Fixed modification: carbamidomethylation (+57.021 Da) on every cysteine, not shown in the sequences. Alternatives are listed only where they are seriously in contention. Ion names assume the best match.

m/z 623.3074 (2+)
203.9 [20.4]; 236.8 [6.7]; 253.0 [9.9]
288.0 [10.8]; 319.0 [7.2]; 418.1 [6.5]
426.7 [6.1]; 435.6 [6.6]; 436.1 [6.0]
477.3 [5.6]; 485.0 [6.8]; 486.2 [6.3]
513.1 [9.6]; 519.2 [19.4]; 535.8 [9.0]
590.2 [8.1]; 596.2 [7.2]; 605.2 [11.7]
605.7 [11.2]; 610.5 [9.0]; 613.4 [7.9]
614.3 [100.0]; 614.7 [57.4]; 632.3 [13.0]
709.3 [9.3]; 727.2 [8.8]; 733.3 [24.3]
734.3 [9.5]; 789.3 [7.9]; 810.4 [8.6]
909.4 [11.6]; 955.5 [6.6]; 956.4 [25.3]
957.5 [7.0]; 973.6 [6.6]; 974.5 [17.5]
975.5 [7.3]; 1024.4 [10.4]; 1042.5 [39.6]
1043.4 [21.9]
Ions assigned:
319.0  y_3 +DGK
418.1  y_4 +V
519.2  y_5 +T
632.3  y_6 +L
733.3  y_7 +T
435.6  y_8²⁺ +H
513.1  b_4
727.2  b_6 +TL
1042.5  b_9 +TVD
426.7  y_8-H2O²⁺
477.3  y_9-H2O²⁺
596.2  b_5-H2O
709.3  b_6-H2O
810.4  b_7-H2O
909.4  b_8-H2O
1024.4  b_9-H2O
485.0  a_4
614.7  precursor-H2O²⁺
734.3  y_7 M+1
1043.4  b_9 M+1
Sequence: (-17.03)-QYTHTLTVDGK
Confidence in the match: very strong, 99%
Runners-up: nothing close
PTMs: cyclisation to pyroglutamate on the N-terminus; Chemical formula: C55H84N14O19; Monoisotopic mass: 1244.6037 Da; Intensity explained: 50%

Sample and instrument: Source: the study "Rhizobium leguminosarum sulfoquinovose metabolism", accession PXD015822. Biological source: Rhizobium cf. leguminosarum. Recorded for this sample: material: whole cell lysate; treatment: sulfoquinovose. The digest was prepared with trypsin. Mass spectrometer LTQ Orbitrap Elite, fragmentation CID. MS2 resolution: low (0.5 m/z tolerance).